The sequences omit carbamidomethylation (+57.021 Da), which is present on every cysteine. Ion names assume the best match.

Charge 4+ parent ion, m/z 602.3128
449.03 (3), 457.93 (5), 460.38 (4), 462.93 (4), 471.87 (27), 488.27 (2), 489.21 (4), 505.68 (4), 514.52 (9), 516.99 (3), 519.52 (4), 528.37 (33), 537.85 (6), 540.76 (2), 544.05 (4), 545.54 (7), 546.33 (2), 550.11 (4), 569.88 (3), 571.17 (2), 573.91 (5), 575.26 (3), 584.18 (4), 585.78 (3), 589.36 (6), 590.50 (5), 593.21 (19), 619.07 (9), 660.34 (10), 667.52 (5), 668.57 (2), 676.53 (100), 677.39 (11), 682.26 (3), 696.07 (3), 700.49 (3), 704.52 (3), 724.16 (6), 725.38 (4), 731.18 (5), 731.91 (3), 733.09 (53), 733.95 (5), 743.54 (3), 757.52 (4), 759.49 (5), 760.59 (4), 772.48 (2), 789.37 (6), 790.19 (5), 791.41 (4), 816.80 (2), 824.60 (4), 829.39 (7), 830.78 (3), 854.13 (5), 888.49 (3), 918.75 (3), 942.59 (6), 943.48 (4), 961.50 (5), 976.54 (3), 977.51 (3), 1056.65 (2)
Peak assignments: y_5 (488.27), y_6 (589.36), y_7 (660.34), y_8 (759.49), y_9 (888.49), y_12^2 (619.07), y_13^2 (676.53), y_14^2 (733.09), b_7 (829.39), b_8 (942.59), b_8^2 (471.87), b_9^2 (528.37), b_8 13C (943.48)
Suggested sequence: SKHFAEELLN(+0.98)GYKEVATNAGVK
Confidence: almost certain
Modified residues: deamidation on N10; Error: -0.2 ppm; Bond coverage: 9 of 21; Protein: Putative universal stress protein SAV1710 (SAV1710, Q99TF3); Position in protein: 60-81; Precursor neutral mass: 2405.222 Da; Order taken from the database: S1-E7, G11-K13, N18-K22

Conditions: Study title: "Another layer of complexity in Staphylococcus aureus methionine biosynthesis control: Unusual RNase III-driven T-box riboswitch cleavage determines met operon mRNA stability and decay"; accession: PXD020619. The sample originates from Staphylococcus aureus subsp. aureus str. Newman. Proteolytic enzyme: trypsin. Method used for fragmentation: CID. Low-resolution MS/MS; allow 0.5 m/z on fragment masses.